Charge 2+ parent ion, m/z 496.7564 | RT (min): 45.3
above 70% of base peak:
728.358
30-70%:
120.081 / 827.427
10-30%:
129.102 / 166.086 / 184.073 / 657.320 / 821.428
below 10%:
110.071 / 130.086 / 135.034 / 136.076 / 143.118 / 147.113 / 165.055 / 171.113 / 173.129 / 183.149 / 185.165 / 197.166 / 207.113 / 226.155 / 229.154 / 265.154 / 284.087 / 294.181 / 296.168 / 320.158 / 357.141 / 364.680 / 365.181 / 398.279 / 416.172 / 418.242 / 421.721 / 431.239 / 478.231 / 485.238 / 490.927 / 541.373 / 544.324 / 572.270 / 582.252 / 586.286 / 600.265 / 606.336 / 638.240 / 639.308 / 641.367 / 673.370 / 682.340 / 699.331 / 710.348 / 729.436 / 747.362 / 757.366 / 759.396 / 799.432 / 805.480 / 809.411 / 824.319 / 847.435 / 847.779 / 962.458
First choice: KPSGDTAAVF
Conf.: secure, 99%
Elemental formula: C44H69N11O15 | Theoretical neutral mass: 991.4975 Da | Error: +0.8 ppm | Share of listed intensity explained: 64% | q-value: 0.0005 | Source protein: X-ray repair cross-complementing protein 5 (XRCC5, P13010) | Measured neutral mass: 991.498 Da
Explained peaks: 166.09 y1+ | 265.15 y2+ | 226.16 b2+ | 485.24 b5+ | 586.29 b6+ | 657.32 b7+ | 728.36 b8+ | 364.68 b8++ | 827.43 b9+ | 639.31 b7-H2O+ | 320.16 b7-H2O++ | 710.35 b8-H2O+ | 809.41 b9-H2O+ | 799.43 a9+ | 143.12 int. AV-CO | 171.11 int. AV | 357.14 int. PSGD | 120.08 F immonium

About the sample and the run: Species: Homo sapiens. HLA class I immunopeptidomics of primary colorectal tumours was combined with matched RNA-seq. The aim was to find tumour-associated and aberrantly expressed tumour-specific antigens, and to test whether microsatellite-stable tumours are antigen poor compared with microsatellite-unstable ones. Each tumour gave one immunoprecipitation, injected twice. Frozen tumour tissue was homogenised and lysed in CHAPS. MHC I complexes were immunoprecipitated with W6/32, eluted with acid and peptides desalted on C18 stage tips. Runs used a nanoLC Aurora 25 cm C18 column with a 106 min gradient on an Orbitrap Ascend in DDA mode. Sample conditions: material: primary tumor tissue (colon); clinical group: colorectal adenocarcinoma; extract: HLA class I peptides (W6/32 immunoprecipitation). The peptides under study were measured in the absence of a protease digestion step. Measured on Orbitrap Ascend.